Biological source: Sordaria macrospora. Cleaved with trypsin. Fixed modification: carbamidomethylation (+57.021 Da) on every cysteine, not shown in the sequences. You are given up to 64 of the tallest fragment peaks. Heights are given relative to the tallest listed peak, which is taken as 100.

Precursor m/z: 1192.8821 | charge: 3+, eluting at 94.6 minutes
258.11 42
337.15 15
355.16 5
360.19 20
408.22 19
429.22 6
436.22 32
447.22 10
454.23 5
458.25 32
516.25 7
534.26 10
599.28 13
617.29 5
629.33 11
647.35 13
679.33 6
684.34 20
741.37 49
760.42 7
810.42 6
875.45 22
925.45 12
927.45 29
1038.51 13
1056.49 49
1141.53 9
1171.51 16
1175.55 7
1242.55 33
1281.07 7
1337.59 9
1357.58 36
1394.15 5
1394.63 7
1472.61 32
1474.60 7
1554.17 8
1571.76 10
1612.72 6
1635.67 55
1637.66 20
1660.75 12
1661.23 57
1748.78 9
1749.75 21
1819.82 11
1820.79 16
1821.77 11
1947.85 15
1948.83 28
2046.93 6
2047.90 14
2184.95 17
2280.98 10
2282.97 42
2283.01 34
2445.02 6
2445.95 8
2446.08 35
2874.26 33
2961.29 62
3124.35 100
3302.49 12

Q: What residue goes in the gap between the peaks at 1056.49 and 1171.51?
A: With a residue mass of 115.03, aspartate (D) matches the gap of 115.02.

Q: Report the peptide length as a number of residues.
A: Residues: 30.

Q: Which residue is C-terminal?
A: Arginine [R].

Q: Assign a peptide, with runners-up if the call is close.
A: EQPVYSSLLDYPHVEAIYDDADEWGPEPWR
How sure: 99%

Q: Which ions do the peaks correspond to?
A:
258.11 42 b2+
337.15 15 b3-H2O+
355.16 5 b3+
360.19 20 internal PVY
408.22 19 ?
429.22 6 ?
436.22 32 b4-H2O+
447.22 10 internal PVYS
454.23 5 b4+
458.25 32 y3+
516.25 7 ?
534.26 10 internal PHVEA
599.28 13 b5-H2O+
617.29 5 b5+
629.33 11 ?
647.35 13 internal PHVEAI
679.33 6 ?
684.34 20 y5+
741.37 49 y6+
760.42 7 ?
810.42 6 ?
875.45 22 ?
925.45 12 ?
927.45 29 y7+
1038.51 13 ?
1056.49 49 y8+
1141.53 9 y19++
1171.51 16 y9+
1175.55 7 ?
1242.55 33 y10+
1281.07 7 ?
1337.59 9 ?
1357.58 36 y11+
1394.15 5 ?
1394.63 7 ?
1472.61 32 y12+
1474.60 7 ?
1554.17 8 ?
1571.76 10 ?
1612.72 6 ?
1635.67 55 y13+
1637.66 20 ?
1660.75 12 ?
1661.23 57 ?
1748.78 9 y14+
1749.75 21 ?
1819.82 11 y15+
1820.79 16 ?
1821.77 11 ?
1947.85 15 ?
1948.83 28 y16+
2046.93 6 ?
2047.90 14 y17+
2184.95 17 y18+
2280.98 10 ?
2282.97 42 ?
2283.01 34 ?
2445.02 6 ?
2445.95 8 ?
2446.08 35 ?
2874.26 33 ?
2961.29 62 ?
3124.35 100 ?
3302.49 12 y28-NH3+

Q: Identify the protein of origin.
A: Flavoprotein domain-containing protein (SMACR_07817, A0A8S8ZSH6), residues 83 to 112.

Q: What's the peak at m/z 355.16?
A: The annotation at m/z 355.16 is b3+, which stands for the first 3 residues (EQP), charge 1+.